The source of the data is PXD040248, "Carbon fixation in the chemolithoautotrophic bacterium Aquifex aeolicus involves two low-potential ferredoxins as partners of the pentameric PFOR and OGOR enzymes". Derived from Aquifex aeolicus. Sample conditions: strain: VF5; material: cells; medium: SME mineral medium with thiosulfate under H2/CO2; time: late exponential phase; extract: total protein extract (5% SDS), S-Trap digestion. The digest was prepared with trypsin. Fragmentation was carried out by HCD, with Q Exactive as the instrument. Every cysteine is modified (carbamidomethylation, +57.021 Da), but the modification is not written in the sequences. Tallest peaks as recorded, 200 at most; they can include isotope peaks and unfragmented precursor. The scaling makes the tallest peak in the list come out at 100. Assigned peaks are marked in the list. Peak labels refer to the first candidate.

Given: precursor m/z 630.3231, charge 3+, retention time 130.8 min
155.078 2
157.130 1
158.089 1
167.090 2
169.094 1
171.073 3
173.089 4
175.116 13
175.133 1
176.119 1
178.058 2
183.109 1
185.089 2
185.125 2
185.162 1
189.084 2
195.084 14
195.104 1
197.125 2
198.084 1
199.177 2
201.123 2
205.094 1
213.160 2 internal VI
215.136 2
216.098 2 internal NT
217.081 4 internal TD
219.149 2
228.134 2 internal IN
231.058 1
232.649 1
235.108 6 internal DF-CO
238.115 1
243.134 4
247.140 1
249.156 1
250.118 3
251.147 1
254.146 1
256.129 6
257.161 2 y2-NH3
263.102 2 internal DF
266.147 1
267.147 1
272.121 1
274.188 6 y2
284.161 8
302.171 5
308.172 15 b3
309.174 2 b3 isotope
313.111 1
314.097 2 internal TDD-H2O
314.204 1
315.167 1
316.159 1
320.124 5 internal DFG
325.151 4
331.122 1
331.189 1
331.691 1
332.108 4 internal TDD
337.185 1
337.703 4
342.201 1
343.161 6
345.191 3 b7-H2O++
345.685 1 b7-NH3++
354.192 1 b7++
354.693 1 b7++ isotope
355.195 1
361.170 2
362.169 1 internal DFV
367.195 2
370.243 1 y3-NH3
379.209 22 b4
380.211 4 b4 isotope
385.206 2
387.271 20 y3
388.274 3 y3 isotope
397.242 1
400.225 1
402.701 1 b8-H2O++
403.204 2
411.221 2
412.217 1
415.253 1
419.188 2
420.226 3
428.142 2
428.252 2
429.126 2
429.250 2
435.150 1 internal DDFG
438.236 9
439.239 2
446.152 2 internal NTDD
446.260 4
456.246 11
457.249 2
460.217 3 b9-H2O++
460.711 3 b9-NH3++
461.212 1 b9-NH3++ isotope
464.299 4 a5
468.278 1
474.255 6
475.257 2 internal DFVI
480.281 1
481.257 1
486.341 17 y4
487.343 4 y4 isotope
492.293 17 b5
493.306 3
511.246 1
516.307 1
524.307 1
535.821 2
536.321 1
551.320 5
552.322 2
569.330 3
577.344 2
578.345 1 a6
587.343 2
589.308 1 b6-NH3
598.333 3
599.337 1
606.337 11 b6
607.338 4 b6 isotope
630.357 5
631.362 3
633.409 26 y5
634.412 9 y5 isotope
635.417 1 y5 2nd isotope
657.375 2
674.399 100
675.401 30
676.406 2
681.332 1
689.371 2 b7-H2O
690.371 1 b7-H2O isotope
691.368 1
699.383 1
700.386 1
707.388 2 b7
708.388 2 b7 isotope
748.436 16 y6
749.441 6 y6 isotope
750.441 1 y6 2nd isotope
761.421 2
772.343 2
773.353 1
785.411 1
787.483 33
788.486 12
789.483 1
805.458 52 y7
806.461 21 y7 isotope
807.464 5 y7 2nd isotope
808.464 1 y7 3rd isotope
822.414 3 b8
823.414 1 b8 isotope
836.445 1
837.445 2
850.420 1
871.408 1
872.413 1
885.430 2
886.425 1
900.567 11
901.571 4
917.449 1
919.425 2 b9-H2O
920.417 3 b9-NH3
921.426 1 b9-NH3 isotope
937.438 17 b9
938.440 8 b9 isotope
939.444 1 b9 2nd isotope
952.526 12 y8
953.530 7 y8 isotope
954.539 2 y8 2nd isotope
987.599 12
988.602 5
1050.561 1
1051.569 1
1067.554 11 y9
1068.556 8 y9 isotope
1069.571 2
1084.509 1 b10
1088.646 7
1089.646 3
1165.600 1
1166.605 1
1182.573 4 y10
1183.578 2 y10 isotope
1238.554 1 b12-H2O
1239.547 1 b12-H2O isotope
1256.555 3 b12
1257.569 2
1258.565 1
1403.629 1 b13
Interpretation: GHIAINTDDFGDFVIVR
ID confidence: very high
Competing matches: n/a
Mods: none | Monoisotopic mass: 1887.9479 Da | Explained intensity: 47% | Backbone bonds with an ion: 13 of 16 | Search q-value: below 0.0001 | From protein: Glutamate--tRNA ligase (gltX, O67271) | Residues: 163-179 | Measured neutral mass: 1887.947 Da | Order taken from the database: G1-I3, V16-R17
Further peaks fit a co-eluting peptide: ATTSLIPAFLAR, 2+, precursor 630.87. Ions: b4 361.170, b5 474.255, y5 577.344, b6 587.343, y6 674.399, y7 787.483, y8 900.567, y9 987.599, y10 1088.646